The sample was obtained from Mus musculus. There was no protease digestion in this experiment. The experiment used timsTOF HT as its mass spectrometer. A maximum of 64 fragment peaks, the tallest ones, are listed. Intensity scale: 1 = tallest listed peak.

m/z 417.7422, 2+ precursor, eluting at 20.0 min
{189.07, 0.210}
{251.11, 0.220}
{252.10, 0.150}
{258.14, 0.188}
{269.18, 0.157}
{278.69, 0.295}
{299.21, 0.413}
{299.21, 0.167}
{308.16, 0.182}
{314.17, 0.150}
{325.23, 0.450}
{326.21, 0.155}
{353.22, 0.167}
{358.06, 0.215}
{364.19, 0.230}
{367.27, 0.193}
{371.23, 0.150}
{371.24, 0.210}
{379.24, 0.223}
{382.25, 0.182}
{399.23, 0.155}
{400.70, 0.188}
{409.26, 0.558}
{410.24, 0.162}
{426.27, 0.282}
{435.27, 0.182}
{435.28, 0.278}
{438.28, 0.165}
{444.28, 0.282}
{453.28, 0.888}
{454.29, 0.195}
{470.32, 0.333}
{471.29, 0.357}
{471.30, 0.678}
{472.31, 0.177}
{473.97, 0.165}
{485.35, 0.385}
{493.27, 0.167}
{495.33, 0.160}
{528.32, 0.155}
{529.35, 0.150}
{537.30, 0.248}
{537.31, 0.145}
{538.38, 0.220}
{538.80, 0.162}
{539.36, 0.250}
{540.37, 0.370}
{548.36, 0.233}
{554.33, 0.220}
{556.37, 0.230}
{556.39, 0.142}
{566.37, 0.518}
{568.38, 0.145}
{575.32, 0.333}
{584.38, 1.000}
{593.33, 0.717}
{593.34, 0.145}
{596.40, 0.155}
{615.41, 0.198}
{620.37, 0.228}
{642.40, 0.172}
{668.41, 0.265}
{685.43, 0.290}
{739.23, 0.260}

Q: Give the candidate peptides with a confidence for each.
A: AGIKTITM 95%

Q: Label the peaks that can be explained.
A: {"y2": 251.11, "y3": 364.19, "y5": 593.33, "b5": 471.29, "b6": 584.38, "b7": 685.43, "y5-H2O": 575.32, "b4-NH3": 353.22, "b5-H2O": 453.28, "b6-H2O": 566.37, "GIK internal": 299.21, "KTIT internal": 444.28}

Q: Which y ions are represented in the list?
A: y2, y3 and y5.

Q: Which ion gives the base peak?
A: The signal at m/z 584.38 corresponds to b6, namely the first 6 residues (AGIKTI), charge 1+.